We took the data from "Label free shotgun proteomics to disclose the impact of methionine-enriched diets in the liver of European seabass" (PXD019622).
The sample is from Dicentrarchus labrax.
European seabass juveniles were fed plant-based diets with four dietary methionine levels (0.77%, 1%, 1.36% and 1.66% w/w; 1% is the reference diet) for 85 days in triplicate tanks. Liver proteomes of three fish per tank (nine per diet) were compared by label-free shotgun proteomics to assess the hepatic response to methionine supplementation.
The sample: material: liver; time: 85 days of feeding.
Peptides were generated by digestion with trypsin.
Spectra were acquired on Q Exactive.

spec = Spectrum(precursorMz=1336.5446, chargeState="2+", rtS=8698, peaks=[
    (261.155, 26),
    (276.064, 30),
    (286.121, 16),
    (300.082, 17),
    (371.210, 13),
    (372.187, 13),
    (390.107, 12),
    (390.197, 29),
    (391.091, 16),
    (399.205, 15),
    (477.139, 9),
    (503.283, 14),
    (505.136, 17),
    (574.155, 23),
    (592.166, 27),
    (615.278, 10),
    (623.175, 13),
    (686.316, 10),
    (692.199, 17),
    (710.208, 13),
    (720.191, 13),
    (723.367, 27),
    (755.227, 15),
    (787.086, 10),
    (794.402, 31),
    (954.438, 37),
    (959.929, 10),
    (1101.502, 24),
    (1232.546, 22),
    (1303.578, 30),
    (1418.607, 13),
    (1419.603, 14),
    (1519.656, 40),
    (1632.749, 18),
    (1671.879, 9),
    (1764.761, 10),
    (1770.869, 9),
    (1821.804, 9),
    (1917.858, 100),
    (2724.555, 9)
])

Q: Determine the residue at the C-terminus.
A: K, lysine.

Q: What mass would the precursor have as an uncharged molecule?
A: 2671.075 Da, which is the difference m/z − 1.00728 multiplied by 2.

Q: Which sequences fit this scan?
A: {"DC[+57.0215]DNSYPGMITDAMFC[+57.0215]AGYLEGGK": "firm"}

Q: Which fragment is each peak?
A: 261.155: y(3), 276.064: b(2), 286.121: int. PGM, 372.187: y(4)-H2O, 390.107: int. C[+57.0215]DN, 390.197: y(4), 391.091: b(3), 399.205: int. PGMI, 477.139: a(4), 503.283: y(5), 505.136: b(4), 574.155: b(5)-H2O, 592.166: b(5), 615.278: int. PGMITD, 723.367: y(7), 755.227: b(6), 794.402: y(8), 954.438: y(9), 1101.502: y(10), 1232.546: y(11), 1303.578: y(12), 1418.607: y(13), 1419.603: y(13) M+1, 1519.656: y(14), 1632.749: y(15), 1917.858: y(18)

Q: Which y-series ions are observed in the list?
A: y3, y4, y5, y7, y8, y9, y10, y11, y12, y13, y14, y15 and y18.

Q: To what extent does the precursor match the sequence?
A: Error in ppm: +1.8 (calculated m/z 1336.5422).

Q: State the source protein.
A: trypsin (A0A8C4D7U5), residues 166 to 189; the same sequence is also encoded elsewhere (other genes: 3).

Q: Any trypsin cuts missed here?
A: No.